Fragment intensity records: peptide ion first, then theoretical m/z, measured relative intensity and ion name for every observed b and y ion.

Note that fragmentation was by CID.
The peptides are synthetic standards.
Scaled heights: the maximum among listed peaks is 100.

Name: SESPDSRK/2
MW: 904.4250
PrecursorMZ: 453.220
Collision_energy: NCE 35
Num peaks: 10
217.082 44 b2
301.666 19 y5 2+
304.114 28 b3
345.182 100 y6 2+
380.167 19 b7 2+
409.704 13 y7 2+
602.326 49 y5
603.226 6 b6
689.358 45 y6
759.327 13 b7

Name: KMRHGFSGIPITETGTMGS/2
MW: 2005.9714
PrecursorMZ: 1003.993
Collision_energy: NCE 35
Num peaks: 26
294.112 1 y3
395.159 1 y4
416.244 5 b3
452.181 1 y5
553.229 18 y6
553.303 18 b4
556.295 1 b10 2+
610.324 4 b5
663.361 4 b12 2+
682.271 15 y7
727.882 4 b13 2+
757.393 11 b6
778.406 13 b14 2+
783.319 11 y8
796.375 3 y16 2+
806.917 10 b15 2+
844.425 6 b7
857.441 29 b16 2+
874.425 9 y17 2+
896.403 3 y9
901.446 19 b8
922.961 72 b17 2+
939.945 16 y18 2+
951.472 60 b18 2+
993.456 39 y10
1014.530 100 b9

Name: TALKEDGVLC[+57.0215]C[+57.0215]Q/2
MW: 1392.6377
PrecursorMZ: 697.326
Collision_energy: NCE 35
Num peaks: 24
286.176 3 b3
307.107 25 y2
358.185 1 b7 2+
414.271 3 b4
467.138 56 y3
543.314 9 b5
544.276 2 b10 2+
580.222 91 y4
611.284 33 y10 2+
624.292 5 b11 2+
646.802 2 y11 2+
658.341 18 b6
679.290 14 y5
715.362 5 b7
736.312 17 y6
814.430 100 b8
851.339 11 y7
927.515 74 b9
980.381 16 y8
1087.545 37 b10
1108.476 13 y9
1221.560 4 y10
1247.576 14 b11
1292.597 1 y11

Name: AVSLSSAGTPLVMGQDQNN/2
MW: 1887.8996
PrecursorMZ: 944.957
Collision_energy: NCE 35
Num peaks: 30
371.229 1 b4
375.162 1 y3
458.261 2 b5
490.189 4 y4
545.293 2 b6
616.330 5 b7
618.248 1 y5
673.352 2 b8
675.269 25 y6
774.399 30 b9
806.310 54 y7
871.452 1 b10
905.378 29 y8
984.536 12 b11
1018.462 1 y9
1083.604 26 b12
1115.515 100 y10
1214.645 16 b13
1216.563 8 y11
1271.666 1 b14
1273.584 20 y12
1344.621 6 y13
1399.725 4 b15
1431.653 7 y14
1514.752 1 b16
1518.685 5 y15
1631.769 1 y16
1642.811 3 b17
1718.801 1 y17
1756.853 1 b18

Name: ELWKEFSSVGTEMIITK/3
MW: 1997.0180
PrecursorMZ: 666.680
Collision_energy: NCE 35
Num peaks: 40
243.134 8 b2
248.160 5 y2
279.158 3 b4 2+
303.188 2 y5 2+
361.245 12 y3
417.213 5 b6 2+
418.233 4 y7 2+
429.213 3 b3
446.744 7 y8 2+
474.329 11 y4
496.278 13 y9 2+
504.245 8 b8 2+
539.794 15 y10 2+
553.779 60 b9 2+
557.308 15 b4
582.290 20 b10 2+
583.310 13 y11 2+
605.369 23 y5
632.814 21 b11 2+
686.351 10 b5
697.335 16 b12 2+
721.366 5 y13 2+
734.412 25 y6
762.856 20 b13 2+
785.413 16 y14 2+
819.398 27 b14 2+
833.419 17 b6
835.459 21 y7
875.940 29 b15 2+
878.453 34 y15 2+
892.481 100 y8
920.451 8 b7
926.464 19 b16 2+
934.995 10 y16 2+
991.549 6 y9
1007.483 9 b8
1078.581 2 y10
1106.552 8 b9
1163.573 2 b10
1165.613 2 y11

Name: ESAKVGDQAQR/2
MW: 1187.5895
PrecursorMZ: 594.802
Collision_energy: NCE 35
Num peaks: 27
175.119 16 y1
217.082 7 b2
258.145 3 b5 2+
288.119 5 b3
303.178 35 y2
309.154 1 y5 2+
344.169 1 b7 2+
374.215 5 y3
387.199 100 y7 2+
408.198 1 b8 2+
416.214 2 b4
451.246 10 y8 2+
502.273 4 y4
507.746 3 b10 2+
515.282 5 b5
530.281 27 y10 2+
572.304 10 b6
617.300 6 y5
674.322 1 y6
687.331 1 b7
773.390 7 y7
815.389 1 b8
886.427 49 b9
901.485 6 y8
972.522 6 y9
1014.485 50 b10
1059.554 3 y10

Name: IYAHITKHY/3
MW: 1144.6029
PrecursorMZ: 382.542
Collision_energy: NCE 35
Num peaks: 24
160.074 1 y2 2+
182.081 2 y1
224.121 1 y3 2+
243.129 1 b4 2+
274.645 1 y4 2+
277.155 6 b2
299.671 1 b5 2+
319.140 4 y2
331.187 4 y5 2+
348.192 1 b3
350.195 1 b6 2+
399.716 5 y6 2+
414.242 1 b7 2+
435.235 70 y7 2+
447.235 1 y3
485.251 2 b4
516.767 100 y8 2+
548.283 2 y4
598.335 1 b5
661.367 3 y5
699.382 1 b6
798.426 1 y6
827.477 1 b7
869.463 1 y7

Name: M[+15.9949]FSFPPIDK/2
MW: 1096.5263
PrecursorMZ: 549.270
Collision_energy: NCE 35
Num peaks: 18
262.140 9 y2
285.168 2 y5 2+
295.111 57 b2
358.703 1 y6 2+
375.224 2 y3
382.143 21 b3
402.219 2 y7 2+
472.277 17 y4
475.753 1 y8 2+
529.212 14 b4
569.329 100 y5
626.264 3 b5
716.398 59 y6
723.317 1 b6
803.430 98 y7
836.401 14 b7
950.498 5 y8
951.428 12 b8